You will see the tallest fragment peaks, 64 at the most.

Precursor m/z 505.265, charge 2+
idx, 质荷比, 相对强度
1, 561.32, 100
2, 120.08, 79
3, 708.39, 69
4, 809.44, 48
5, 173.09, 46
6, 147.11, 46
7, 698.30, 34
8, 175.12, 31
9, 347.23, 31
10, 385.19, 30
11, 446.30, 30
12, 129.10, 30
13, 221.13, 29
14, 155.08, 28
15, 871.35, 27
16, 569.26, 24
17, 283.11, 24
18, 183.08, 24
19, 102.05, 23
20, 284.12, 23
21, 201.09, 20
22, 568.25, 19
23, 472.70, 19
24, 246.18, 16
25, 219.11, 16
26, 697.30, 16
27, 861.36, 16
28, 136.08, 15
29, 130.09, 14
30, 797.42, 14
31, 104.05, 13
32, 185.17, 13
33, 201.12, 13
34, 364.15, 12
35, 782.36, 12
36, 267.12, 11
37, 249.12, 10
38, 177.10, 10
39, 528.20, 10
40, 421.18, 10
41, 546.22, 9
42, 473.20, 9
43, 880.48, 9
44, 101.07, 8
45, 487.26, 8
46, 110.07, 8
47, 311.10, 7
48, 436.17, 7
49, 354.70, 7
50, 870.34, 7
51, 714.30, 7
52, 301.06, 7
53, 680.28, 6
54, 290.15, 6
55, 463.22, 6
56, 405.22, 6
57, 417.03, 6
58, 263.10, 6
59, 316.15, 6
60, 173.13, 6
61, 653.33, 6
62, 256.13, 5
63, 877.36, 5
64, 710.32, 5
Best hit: EATFDVTVK, confident, 99%
Formula: C45H72N10O16; Cleavages seen: 8 of 8; Precursor neutral mass: 1008.515 Da; Residues whose order the peaks leave open: none
Identified fragments:
  561.32 y5
  120.08 imm(F)
  708.39 y6
  809.44 y7
  173.09 a2
  147.11 y1
  347.23 y3
  446.30 y4
  129.10 y1-H2O
  221.13 internal TF-CO
  183.08 b2-H2O
  102.05 a1
  284.12 b3-H2O
  201.09 b2
  246.18 y2
  130.09 y1-NH3
  201.12 internal VT
  364.15 internal TFD
  249.12 internal TF
  546.22 b5-H2O
  880.48 y8
  354.70 y6 2+
  463.22 internal TFDV
  405.22 y7 2+
  263.10 internal FD
  316.15 internal DVT
  173.13 internal VT-CO

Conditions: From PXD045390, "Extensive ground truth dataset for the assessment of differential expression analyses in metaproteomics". The digesting enzyme was trypsin. Run on Orbitrap Exploris 480, fragmented with HCD.